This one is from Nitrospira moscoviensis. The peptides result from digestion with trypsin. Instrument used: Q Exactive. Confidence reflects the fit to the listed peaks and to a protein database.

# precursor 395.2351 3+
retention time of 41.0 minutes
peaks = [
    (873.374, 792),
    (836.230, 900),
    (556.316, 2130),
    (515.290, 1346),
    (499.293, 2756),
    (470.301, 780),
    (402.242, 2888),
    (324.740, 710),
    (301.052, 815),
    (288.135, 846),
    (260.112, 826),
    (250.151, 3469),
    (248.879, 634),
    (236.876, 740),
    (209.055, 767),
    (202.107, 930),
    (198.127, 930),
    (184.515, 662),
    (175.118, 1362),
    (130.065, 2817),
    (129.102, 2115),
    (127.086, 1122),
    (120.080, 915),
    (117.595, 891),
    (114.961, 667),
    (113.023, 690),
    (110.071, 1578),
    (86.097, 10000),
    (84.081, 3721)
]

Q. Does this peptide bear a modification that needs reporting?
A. None.

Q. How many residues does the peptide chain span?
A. Residues: 11.

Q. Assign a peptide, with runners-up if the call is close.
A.
1. KVTWIGPGGIR | 99%

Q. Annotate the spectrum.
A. 84.081 = immonium K-17, 86.097 = immonium L/I, 175.118 = y1, 250.151 = y5^2, 288.135 = internal TW, 402.242 = y4, 499.293 = y5, 515.290 = b4, 556.316 = y6

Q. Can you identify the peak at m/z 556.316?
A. At m/z 556.316 the ion is y6, which denotes the last 6 residues (GPGGIR), charge 1+.